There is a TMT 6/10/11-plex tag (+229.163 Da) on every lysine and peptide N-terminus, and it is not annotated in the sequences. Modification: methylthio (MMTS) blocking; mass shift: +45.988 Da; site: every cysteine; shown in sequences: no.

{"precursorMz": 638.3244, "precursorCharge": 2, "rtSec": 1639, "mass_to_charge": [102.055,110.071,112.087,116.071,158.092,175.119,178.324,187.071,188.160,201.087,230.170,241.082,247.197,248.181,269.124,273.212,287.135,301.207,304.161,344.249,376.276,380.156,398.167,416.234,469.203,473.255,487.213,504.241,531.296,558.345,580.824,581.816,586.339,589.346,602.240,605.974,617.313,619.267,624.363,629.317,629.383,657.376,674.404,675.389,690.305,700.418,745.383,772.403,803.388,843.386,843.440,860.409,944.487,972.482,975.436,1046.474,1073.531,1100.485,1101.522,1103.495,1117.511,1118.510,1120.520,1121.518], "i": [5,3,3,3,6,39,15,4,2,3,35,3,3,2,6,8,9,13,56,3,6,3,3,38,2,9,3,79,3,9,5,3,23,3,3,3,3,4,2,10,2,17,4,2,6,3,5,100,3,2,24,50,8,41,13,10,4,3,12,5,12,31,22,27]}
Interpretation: ADGLADAEER
Est. probability: 99%
Other candidates: -
Calculated mass: 1274.6305 Da
Bonds covered: 9 of 9
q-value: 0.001
Taxon: Mus musculus
Observed mass: 1274.634 Da
Cleavage: one end was not made by the enzyme
Interpreted peaks: 102.055 is immonium E | 112.087 is immonium R-NH3 | 158.092 is y1-NH3 | 175.119 is y1 | 187.071 is internal-AD | 201.087 is internal-AE | 230.170 is whole tag | 273.212 is a1 | 287.135 is y2-NH3 | 301.207 is b1 | 304.161 is y2 | 416.234 is b2 | 473.255 is b3 | 487.213 is y4-NH3 | 504.241 is y4 | 558.345 is a4 | 586.339 is b4 | 602.240 is y5-NH3 | 619.267 is y5 | 629.317 is prec-H2O++ | 629.383 is a5 | 657.376 is b5 | 690.305 is y6 | 772.403 is b6 | 803.388 is y7 | 843.386 is y8-NH3 | 843.440 is b7 | 860.409 is y8 | 944.487 is a8 | 972.482 is b8 | 975.436 is y9 | 1073.531 is a9 | 1101.522 is b9

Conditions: Origin (species): Mus musculus. The sample: strain: C57BL/6J; material: quadriceps muscle; extract: TiO2 phosphopeptide enrichment (acetyl-lysine flow-through); sex: male; mixed groups: young, aged, aged + Corylin, pooled reference. Enzymatic digestion was performed using trypsin. Acquired on Orbitrap Fusion Lumos.